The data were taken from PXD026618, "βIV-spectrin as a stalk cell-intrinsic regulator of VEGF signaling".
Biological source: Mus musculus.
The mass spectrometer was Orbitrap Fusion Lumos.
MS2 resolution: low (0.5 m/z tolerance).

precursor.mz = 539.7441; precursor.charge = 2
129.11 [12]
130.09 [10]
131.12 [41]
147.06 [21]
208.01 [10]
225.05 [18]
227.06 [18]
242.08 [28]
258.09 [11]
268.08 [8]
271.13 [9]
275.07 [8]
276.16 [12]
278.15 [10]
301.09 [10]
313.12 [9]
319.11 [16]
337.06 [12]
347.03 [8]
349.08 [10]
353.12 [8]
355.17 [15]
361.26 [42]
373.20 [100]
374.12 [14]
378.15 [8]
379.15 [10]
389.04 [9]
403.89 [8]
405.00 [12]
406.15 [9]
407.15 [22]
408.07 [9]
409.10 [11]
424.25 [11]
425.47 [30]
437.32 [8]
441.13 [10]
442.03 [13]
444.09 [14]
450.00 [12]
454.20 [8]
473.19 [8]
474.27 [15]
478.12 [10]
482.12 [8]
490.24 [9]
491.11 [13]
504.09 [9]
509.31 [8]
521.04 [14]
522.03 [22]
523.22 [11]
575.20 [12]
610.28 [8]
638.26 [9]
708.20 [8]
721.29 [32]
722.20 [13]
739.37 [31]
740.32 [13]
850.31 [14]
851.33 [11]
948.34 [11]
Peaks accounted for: 373.20 y3; 739.37 y7-H3PO4; 242.08 b2; 147.06 y1; 225.05 b2-NH3; 374.12 y3 13C; 444.09 y4; 740.32 y7-H3PO4 13C; 276.16 y2; 258.09 y2-H2O; 948.34 y8-NH3; 271.13 y5^2; 708.20 y6; 610.28 y6-H3PO4; 353.12 b3-H2O
Sequence: LQES[+79.9663]PAPEK
Confidence: secure
Modified residues: phosphorylation on S4 | Calculated mass: 1077.4744 Da | Protein: Nuclear mitotic apparatus protein 1 (Numa1, E9Q7G0) | Measured neutral mass: 1077.474 Da